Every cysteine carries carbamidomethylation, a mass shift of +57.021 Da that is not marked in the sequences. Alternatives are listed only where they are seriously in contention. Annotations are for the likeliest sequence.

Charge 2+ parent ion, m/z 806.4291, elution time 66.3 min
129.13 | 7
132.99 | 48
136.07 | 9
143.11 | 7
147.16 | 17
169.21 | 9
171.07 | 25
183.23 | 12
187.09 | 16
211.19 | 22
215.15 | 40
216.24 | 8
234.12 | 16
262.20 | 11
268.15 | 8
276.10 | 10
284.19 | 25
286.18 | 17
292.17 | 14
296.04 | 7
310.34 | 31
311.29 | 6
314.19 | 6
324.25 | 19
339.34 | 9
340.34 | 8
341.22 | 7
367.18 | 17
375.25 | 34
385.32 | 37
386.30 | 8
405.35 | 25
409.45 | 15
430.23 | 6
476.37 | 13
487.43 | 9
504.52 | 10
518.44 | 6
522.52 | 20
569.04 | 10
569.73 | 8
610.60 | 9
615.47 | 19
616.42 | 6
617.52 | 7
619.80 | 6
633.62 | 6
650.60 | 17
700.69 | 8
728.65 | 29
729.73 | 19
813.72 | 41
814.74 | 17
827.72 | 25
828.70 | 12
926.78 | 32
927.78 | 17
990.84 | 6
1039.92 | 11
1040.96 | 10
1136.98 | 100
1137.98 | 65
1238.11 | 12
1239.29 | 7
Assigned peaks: y1 at 147.16 | y2 at 310.34 | y3 at 409.45 | y4 at 522.52 | y5 at 650.60 | y6 at 813.72 | y7 at 926.78 | y8 at 1039.92 | y9 at 1136.98 | y9 2+ at 569.04 | y10 at 1238.11 | y10 2+ at 619.80 | b2 at 215.15 | b3 at 375.25 | b4 at 476.37 | y1-H2O at 129.13 | y4-H2O at 504.52 | y5-NH3 at 633.62 | a2 at 187.09 | immonium Y at 136.07 | y6 iso1 at 814.74 | y7 iso1 at 927.78 | y9 iso1 at 1137.98 | y10 iso1 at 1239.29
Proposed sequence: VDCTPLLYQLVYK
Estimated probability: 99%
Modifications: only the fixed ones; Elemental formula: C75H118N16O21S; Calculated mass: 1610.8378 Da; Precursor error: +3.6 ppm; Intensity explained: 50%; Bonds covered: 11 of 12; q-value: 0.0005; Measured neutral mass: 1610.844 Da

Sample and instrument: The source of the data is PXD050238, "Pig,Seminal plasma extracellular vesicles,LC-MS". The sample derives from Sus scrofa domesticus. The sample: strain: Yorkshire; material: seminal plasma extracellular vesicles; extract: ultracentrifugation-isolated vesicles, urea lysis, FASP trypsin digest. The peptides result from digestion with trypsin. Acquired on Orbitrap Fusion with HCD. Low-resolution MS/MS; allow 0.5 m/z on fragment masses.